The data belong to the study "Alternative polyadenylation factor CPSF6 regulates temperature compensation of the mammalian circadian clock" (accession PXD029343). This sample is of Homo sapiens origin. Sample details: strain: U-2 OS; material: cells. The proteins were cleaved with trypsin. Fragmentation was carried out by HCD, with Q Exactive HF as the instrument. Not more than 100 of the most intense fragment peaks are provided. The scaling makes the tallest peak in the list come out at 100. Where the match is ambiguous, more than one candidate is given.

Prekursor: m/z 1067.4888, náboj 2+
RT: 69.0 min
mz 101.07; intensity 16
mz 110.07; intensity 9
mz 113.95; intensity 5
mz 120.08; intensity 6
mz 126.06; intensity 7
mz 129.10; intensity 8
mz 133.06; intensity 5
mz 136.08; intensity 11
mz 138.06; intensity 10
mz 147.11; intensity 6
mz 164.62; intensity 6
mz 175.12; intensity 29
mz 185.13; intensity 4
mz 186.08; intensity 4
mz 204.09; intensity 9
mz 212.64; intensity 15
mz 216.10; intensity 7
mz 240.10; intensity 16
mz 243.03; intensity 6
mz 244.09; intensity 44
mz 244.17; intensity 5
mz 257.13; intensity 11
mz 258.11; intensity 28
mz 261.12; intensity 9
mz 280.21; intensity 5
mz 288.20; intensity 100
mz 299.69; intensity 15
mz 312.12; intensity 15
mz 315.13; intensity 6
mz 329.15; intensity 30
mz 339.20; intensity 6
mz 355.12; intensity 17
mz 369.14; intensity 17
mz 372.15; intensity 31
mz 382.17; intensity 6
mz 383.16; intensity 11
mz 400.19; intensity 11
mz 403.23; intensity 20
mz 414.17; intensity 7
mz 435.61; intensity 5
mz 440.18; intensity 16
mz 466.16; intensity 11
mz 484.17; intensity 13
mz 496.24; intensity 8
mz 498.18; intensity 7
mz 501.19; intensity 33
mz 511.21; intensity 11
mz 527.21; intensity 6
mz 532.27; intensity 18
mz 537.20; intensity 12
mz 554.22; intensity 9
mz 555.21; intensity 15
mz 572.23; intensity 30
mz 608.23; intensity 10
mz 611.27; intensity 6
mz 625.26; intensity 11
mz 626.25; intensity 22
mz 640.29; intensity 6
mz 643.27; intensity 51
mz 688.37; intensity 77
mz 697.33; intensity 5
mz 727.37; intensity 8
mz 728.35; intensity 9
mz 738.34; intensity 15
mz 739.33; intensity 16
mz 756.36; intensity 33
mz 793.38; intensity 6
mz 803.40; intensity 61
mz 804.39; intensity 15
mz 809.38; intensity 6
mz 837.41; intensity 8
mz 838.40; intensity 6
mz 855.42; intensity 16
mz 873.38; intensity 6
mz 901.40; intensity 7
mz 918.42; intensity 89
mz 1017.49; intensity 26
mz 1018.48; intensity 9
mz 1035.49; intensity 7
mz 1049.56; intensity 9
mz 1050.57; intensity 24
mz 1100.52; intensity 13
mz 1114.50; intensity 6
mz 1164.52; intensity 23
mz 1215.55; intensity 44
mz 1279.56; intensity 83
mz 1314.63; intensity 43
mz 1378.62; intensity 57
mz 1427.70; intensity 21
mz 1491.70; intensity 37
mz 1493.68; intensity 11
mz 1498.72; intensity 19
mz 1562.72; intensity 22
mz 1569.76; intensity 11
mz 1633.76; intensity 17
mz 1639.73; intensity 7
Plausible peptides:
1. DQQEAALVDM[+15.9949]VN[+0.9840]DGVEDLR (very strong)
Monoisotopic mass: 2132.9532 Da | Error: +4.6 ppm | Matched intensity: 71% | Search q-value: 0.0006 | Protein match: Glutathione S-transferase P (GSTP1, P09211) | Protein positions: 83-101 | Protein's organism: Homo sapiens | Residues whose order the peaks leave open: D1-Q2, G14-V15
Annotated peaks: imm Q = 101.07, y1+ = 175.12, internal-AL = 185.13, a2+ = 216.10, internal-QE-H2O = 240.10, b2+ = 244.09, internal-QQ = 257.13, internal-QE = 258.11, y2+ = 288.20, internal-QEA = 329.15, b3-NH3+ = 355.12, b3+ = 372.15, y3+ = 403.23, b4-NH3+ = 484.17, b4+ = 501.19, y4+ = 532.27, b5-H2O+ = 554.22, b5-NH3+ = 555.21, b5+ = 572.23, b6-H2O+ = 625.26, b6-NH3+ = 626.25, b6+ = 643.27, y6+ = 688.37, b7-H2O+ = 738.34, b7-NH3+ = 739.33, b7+ = 756.36, y7+ = 803.40, b8-H2O+ = 837.41, b8-NH3+ = 838.40, b8+ = 855.42, y8-NH3+ = 901.40, y8+ = 918.42, y9+ = 1017.49, p-CH4SO++ = 1035.49, y10-CH4SO+ = 1100.52, y10+ = 1164.52, y11-CH4SO+ = 1215.55, y11+ = 1279.56, y12+ = 1378.62, y13-CH4SO+ = 1427.70, y13+ = 1491.70, y14+ = 1562.72, y15+ = 1633.76